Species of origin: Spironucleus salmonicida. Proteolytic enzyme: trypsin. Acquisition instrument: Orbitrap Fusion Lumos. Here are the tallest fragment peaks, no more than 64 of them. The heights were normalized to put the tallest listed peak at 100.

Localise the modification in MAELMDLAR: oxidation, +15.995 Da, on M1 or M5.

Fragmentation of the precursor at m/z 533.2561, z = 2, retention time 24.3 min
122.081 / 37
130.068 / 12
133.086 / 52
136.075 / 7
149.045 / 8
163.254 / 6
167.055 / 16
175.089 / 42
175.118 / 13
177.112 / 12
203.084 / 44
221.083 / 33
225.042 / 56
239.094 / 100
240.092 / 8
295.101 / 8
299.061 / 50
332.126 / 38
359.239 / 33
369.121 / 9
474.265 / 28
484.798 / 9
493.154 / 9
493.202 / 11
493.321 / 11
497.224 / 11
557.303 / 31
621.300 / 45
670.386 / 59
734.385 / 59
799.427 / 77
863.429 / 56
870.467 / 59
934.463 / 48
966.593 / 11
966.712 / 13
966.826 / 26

Site assignment: M5 (MAELM(+15.99)DLAR). It is M5, and not M1, that fits y6 at 734.385, y7 at 863.429 and y8 at 934.463.

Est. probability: 0.99
Fragment annotation:
175.118  y1 +R
359.239  y3 +LA
474.265  y4 +D
621.300  y5 +M(+15.99)
734.385  y6 +L
863.429  y7 +E
934.463  y8 +A
203.084  b2 +MA
332.126  b3 +E
557.303  y5-CH4SO
670.386  y6-CH4SO
799.427  y7-CH4SO
870.467  y8-CH4SO
175.089  a2